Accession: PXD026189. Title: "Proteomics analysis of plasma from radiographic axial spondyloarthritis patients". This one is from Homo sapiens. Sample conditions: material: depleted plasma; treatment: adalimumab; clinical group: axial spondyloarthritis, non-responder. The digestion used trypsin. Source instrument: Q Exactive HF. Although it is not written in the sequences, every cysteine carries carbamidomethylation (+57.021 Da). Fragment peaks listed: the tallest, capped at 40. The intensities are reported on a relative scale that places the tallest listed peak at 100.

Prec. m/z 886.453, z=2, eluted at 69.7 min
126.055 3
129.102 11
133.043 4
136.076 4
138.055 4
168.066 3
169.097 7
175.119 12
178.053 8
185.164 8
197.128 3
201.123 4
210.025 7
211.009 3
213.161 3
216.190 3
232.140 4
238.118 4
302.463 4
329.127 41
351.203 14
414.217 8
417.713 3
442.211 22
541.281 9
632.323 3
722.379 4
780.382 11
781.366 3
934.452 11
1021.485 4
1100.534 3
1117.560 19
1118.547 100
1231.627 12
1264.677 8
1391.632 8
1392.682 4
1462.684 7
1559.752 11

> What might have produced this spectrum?
VIPACLPSPN(deam)YVVADR
Posterior probability: 0.95
Could also be: none

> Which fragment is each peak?
175.12 [y1], 722.38 [y6], 934.45 [y8], 1021.49 [y9], 1118.55 [y10], 1231.63 [y11], 1462.68 [y13], 1559.75 [y14], 780.38 [y14(2+)], 213.16 [b2], 541.28 [b5], 1100.53 [y10-H2O], 185.16 [a2], 169.10 [internal-PA], 329.13 [internal-PAC], 442.21 [internal-IPAC], 133.04 [C(cam) immonium], 136.08 [Y immonium]

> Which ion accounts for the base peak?
The signal at m/z 1118.547 corresponds to y10, namely the last 10 residues (PSPNYVVADR), charge 1+.

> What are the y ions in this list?
y1, y6, y8, y9, y10, y11, y13 and y14.

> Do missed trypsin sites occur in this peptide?
It has none.